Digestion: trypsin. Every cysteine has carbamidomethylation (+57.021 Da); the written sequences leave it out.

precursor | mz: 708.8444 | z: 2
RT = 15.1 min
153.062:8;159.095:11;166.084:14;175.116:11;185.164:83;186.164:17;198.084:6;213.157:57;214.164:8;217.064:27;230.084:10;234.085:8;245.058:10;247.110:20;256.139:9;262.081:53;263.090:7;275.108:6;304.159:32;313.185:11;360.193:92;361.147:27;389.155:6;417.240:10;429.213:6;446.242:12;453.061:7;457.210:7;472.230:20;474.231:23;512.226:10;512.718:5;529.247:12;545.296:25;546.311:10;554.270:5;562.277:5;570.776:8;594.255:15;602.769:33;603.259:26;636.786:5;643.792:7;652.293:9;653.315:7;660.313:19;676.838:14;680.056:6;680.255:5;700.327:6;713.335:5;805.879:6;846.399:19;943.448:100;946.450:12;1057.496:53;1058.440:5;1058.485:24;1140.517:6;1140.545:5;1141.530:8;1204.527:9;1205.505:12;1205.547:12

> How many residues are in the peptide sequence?
11 amino acid residues.

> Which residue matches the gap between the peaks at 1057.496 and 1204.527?
The gap amounts to 147.031; the matching residue is methionine (M) with oxidation at residue mass 147.035.

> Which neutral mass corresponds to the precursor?
Take the m/z, subtract 1.00728, multiply what remains by 2, and you get 1415.674 Da.

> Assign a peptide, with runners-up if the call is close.
#1 IVM(ox)NPWDQIER (99%)

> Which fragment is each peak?
175.116: y1
185.164: a2
213.157: b2
247.110: int(VM(ox))
262.081: int(M(ox)N)
304.159: y2
360.193: b3
361.147: int(VM(ox)N)
417.240: y3
457.210: b4-NH3
472.230: y7 2+
474.231: b4
529.247: y8 2+
545.296: y4
594.255: y9-NH3 2+
602.769: y9 2+
643.792: y10-NH3 2+
652.293: y10 2+
660.313: y5
676.838: precursor-CH4SO 2+
700.327: precursor-NH3 2+
846.399: y6
943.448: y7
1057.496: y8
1204.527: y9

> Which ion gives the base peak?
The peak at m/z 943.448 comes from y7, that is, the last 7 residues (PWDQIER), charge 1+.

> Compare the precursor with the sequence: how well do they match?
From the calculated m/z, 708.8506, an error of -8.8 ppm follows.